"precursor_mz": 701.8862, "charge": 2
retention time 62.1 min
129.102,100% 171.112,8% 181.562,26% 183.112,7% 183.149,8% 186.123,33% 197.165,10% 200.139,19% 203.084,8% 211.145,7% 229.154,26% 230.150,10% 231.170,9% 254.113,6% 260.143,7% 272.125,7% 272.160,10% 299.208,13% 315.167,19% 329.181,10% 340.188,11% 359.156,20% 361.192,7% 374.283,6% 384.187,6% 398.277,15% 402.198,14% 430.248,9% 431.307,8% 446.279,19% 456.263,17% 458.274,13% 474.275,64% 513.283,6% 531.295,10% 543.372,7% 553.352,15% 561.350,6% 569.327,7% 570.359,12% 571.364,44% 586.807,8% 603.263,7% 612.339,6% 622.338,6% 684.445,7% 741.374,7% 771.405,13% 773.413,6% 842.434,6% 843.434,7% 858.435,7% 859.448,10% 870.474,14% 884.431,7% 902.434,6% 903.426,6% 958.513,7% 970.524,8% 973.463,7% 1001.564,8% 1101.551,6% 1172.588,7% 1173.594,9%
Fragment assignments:
231.170 y(2)+
561.350 y(5)+
1001.564 y(9)+
200.139 b(2)+
315.167 b(3)+
402.198 b(4)+
612.339 b(6)+
741.374 b(7)+
842.434 b(8)+
970.524 b(9)+
1101.551 b(10)+
1172.588 b(11)+
586.807 b(11)++
773.413 y(7)-H2O+
183.112 b(2)-NH3+
384.187 b(4)-H2O+
1173.594 b(11)+ isotope
Best candidate: AKDSPLETKMAVL
ID confidence: near certain
Formula: C61H107N15O20S | Mass error: +2.9 ppm | Bond coverage: 9 of 12 | Species: Homo sapiens | Residues whose order the peaks leave open: A1-K2, P5-L6, V12-L13

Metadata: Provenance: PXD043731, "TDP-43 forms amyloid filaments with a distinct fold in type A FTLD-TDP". Source species: Homo sapiens. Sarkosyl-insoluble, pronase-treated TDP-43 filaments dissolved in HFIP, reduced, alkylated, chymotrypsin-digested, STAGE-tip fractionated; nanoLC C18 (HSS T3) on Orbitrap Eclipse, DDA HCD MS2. Proteolysis was carried out with chymotrypsin. The spectra come from Orbitrap Eclipse, and fragmentation was by HCD.